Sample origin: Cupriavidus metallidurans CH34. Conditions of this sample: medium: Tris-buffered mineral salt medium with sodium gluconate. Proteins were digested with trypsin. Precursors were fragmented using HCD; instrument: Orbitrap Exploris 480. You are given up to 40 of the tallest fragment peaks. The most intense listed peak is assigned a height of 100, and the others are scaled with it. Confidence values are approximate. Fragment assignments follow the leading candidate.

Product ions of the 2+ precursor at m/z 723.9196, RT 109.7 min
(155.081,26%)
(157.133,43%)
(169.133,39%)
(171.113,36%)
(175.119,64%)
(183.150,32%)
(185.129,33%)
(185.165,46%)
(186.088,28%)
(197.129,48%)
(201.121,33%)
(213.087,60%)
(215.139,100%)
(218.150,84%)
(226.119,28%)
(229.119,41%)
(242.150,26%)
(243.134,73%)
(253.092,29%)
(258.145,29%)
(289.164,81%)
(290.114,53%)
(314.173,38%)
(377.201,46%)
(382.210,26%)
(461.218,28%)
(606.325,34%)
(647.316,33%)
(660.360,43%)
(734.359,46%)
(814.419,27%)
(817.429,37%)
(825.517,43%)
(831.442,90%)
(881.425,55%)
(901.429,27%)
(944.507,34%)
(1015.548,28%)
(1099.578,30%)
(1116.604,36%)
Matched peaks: y2 +AK 218.150 | b5 647.316 | b7 +IA 831.442 | b8 +L 944.507 | b9 +A 1015.548 | b10 +T 1116.604 | y2-NH3 201.121 | b7-NH3 814.419 | b10-NH3 1099.578
Leading candidate: IRFDDIALATLAK (firm, 99%)
Modifications: none
Molecular formula: C66H111N17O19
Theoretical neutral mass: 1445.8242 Da
Precursor error: +0.3 ppm
Intensity explained: 23%
Source protein: Cyanophycin synthetase (cphA1, Q1LQI7)
Protein's organism: Cupriavidus metallidurans
Observed mass: 1445.825 Da